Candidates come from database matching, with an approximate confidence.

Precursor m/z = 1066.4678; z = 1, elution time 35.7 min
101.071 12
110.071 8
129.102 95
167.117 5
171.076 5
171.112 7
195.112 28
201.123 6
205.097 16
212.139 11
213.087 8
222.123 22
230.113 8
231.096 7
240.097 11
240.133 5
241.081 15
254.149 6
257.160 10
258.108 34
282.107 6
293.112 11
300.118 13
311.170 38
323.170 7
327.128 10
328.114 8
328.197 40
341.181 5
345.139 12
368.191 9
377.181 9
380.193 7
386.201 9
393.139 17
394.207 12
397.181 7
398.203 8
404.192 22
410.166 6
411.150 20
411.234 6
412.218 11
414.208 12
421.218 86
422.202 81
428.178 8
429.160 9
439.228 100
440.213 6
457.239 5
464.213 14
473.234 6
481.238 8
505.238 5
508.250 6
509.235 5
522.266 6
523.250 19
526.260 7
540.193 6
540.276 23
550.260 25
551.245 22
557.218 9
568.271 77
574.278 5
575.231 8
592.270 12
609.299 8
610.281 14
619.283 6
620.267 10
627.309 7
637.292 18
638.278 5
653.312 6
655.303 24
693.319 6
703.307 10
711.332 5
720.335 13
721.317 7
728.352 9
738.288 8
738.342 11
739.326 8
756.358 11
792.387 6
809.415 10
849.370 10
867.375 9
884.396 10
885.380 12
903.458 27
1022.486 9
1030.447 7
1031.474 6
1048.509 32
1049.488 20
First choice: [Gln->pyro-Glu]-QAKQESTEY, very strong
Modifications: cyclisation to pyroglutamate on the N-terminus | Molecular formula: C45H67N11O19 | Mass error: -0.9 ppm | Explained intensity: 44% | Protein match: Vimentin (VIM, P08670) | Residues: 311-319
Assigned peaks: b(4) 439.228 | b(4)-H2O 421.218 | b(4)-NH3 422.202 | b(5) 568.271 | internal AKQ 328.197 | b(3) 311.170 | b(5)-H2O 550.260 | b(6) 655.303 | a(5) 540.276 | b(5)-NH3 551.245 | b(6)-H2O 637.292 | internal QES 345.139 | immonium Q 101.071 | b(7)-H2O 738.342 | y(2)-H2O 293.112 | internal QES-H2O 327.128 | y(7) 884.396 | b(8)-H2O 867.375 | internal KQE-H2O 368.191 | internal KQE 386.201 | b(7)-NH3 739.326 | y(6)-H2O 738.288 | a(6) 627.309 | a(4) 411.234 | internal KQES 473.234 | b(6)-NH3 638.278 | internal AKQE 457.239

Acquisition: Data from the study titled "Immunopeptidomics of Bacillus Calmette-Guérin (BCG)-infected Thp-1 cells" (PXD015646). Recorded for this sample: organism: Homo sapiens infected with Mycobacterium bovis BCG; strain: THP-1; material: macrophage-like cells (PMA-differentiated); treatment: infection with BCG-GFP; extract: HLA class I-bound peptides (W6/32 immunoprecipitation); fraction: pooled odd HPLC fractions. Measurement was carried out with no protease digestion. Instrument = Orbitrap Fusion Lumos.